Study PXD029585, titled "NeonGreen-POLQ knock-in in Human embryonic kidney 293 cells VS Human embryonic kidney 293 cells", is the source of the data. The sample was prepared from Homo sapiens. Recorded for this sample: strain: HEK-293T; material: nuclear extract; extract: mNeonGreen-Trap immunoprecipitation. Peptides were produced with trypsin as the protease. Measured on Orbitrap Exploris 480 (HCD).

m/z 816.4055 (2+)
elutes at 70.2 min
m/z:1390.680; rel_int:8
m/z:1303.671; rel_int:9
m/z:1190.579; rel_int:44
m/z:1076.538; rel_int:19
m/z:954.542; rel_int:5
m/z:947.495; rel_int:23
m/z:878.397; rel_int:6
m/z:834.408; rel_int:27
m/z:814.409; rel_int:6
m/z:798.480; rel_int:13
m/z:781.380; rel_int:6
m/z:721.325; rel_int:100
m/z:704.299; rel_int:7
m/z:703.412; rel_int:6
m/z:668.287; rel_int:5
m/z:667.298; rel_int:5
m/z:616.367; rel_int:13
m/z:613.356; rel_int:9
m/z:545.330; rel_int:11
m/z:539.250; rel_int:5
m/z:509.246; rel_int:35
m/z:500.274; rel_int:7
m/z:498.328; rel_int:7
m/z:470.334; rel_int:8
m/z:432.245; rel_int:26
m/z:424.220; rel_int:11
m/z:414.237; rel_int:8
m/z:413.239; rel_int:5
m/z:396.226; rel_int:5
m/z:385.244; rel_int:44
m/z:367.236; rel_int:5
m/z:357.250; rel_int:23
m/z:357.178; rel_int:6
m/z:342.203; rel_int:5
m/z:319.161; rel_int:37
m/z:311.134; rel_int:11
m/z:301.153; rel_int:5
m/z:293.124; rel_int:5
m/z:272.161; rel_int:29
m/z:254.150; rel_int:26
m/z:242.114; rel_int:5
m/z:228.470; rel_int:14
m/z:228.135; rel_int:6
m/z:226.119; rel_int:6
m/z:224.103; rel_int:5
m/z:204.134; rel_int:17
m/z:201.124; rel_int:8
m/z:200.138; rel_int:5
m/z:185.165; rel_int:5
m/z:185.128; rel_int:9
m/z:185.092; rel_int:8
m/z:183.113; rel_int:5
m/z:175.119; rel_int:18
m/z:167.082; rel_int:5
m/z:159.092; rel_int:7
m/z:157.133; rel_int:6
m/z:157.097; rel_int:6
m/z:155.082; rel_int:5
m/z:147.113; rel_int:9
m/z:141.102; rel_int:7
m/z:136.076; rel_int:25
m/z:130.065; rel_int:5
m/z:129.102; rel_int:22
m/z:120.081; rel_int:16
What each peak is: {"y1": 175.12, "y4": 509.25, "y6": 721.33, "y7": 834.41, "y8": 947.50, "y9": 1076.54, "y10": 1190.58, "y11": 1303.67, "y12": 1390.68, "b3": 242.11, "y6-NH3": 704.30, "b3-H2O": 224.10, "b4-H2O": 311.13, "b5-H2O": 424.22, "b6-NH3": 539.25, "b7-H2O": 667.30, "b7-NH3": 668.29, "b8-NH3": 781.38, "GP internal": 155.08, "PS-CO internal": 157.10, "PS-H2O internal": 167.08, "SL-H2O internal": 183.11, "PS internal": 185.09, "LN-CO internal": 200.14, "SL internal": 201.12, "LN internal": 228.14, "LNE internal": 357.18, "imm(Y)": 136.08}
Possible peptides:
1) SGPSLNELIPDGYNR 99%
Calculated mass: 1630.7951 Da; Precursor error: +0.8 ppm; Bond coverage: 9 of 14; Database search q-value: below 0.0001; Protein: Protein ELYS (AHCTF1, Q8WYP5); Organism: Homo sapiens; Precursor neutral mass: 1630.796 Da